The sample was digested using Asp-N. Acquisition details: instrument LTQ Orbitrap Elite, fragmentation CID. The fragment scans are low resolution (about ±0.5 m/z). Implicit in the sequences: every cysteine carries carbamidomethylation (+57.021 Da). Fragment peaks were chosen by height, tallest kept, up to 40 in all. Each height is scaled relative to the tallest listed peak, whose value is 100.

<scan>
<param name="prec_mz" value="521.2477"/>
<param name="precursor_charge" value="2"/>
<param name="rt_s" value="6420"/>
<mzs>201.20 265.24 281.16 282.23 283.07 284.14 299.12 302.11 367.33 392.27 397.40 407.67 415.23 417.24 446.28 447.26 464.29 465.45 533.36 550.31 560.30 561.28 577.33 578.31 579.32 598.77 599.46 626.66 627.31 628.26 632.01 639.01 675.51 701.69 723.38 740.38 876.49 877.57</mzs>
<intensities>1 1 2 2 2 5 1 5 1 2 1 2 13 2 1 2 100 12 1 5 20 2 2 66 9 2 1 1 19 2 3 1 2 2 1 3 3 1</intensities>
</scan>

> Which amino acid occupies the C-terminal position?
Phenylalanine, F.

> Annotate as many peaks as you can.
y4 at 464.29, y5 +Y at 627.31, y6 +L at 740.38, b3 +DSV at 302.11, b4 +L at 415.23, b5 +Y at 578.31, b8 +PSN at 876.49, b3-H2O at 284.14, b5-H2O at 560.30, a5 at 550.31, y4 13C at 465.45, b5 13C at 579.32, y5 13C at 628.26, b8 13C at 877.57

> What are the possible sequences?
DSVLYPSNF (near certain)